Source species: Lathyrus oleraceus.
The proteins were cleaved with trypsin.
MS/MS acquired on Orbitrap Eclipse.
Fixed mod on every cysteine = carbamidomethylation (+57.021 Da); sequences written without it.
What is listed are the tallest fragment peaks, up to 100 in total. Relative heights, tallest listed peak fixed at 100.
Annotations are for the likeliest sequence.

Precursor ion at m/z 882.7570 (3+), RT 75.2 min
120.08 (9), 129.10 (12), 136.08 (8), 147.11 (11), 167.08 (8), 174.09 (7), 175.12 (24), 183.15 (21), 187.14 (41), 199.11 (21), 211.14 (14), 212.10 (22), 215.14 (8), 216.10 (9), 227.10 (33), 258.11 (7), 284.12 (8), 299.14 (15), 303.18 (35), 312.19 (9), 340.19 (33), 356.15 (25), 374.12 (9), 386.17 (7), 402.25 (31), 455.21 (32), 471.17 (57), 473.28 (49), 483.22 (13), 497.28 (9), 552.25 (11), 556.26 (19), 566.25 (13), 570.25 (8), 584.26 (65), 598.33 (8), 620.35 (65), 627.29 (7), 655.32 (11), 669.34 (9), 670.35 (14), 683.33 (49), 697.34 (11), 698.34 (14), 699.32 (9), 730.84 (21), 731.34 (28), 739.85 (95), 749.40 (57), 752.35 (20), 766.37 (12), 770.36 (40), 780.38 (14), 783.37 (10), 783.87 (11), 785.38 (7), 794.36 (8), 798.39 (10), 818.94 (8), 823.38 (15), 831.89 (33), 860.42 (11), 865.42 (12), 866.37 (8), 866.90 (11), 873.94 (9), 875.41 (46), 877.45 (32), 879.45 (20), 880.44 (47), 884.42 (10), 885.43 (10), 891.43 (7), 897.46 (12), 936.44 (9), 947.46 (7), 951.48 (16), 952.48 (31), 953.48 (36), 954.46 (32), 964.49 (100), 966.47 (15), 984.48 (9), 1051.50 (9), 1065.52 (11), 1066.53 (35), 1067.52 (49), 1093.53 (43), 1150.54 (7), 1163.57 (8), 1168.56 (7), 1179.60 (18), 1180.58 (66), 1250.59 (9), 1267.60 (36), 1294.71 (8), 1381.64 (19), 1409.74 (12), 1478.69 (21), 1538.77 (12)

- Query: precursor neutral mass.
  2645.249 Da, which is the difference m/z − 1.00728 multiplied by 3.

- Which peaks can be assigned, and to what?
  y1 +R = 175.12, y2 +Q = 303.18, y3 +V = 402.25, y4 +A = 473.28, y5 +F = 620.35, y6 +E = 749.40, y7 +Q = 877.45, y8 +S = 964.49, y9 +E = 1093.53, y11 +SS = 1267.60, y12 +N = 1381.64, y13 +P = 1478.69, y13^2 = 739.85, y14^2 +S = 783.37, y15^2 +P = 831.89, y16^2 +S = 875.41, b2 +TL = 215.14, b3 +P = 312.19, b7 = 798.39, b8 +V = 897.46, y7-NH3 = 860.42, y8-NH3 = 947.46, y13-H2O^2 = 730.84, y13-NH3^2 = 731.34, y15-NH3^2 = 823.38, y16-NH3^2 = 866.90, b7-H2O = 780.38, b8-H2O = 879.45, b9-H2O = 966.47, a2 = 187.14, LP-CO internal = 183.15, LP internal = 211.14, PN internal = 212.10, SQ internal = 216.10, QE internal = 258.11, SPN internal = 299.14, PIE internal = 340.19, EDE internal = 374.12, SPNS internal = 386.17, PIED internal = 455.21, PSPNS internal = 483.22, PSPNSS internal = 570.25, PIEDE internal = 584.26, PIEDEV internal = 683.33, immonium F = 120.08, y14^2 13C = 783.87

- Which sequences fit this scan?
  TLPIEDEVSPSPNSSESQEFAVQR (prob. 0.99)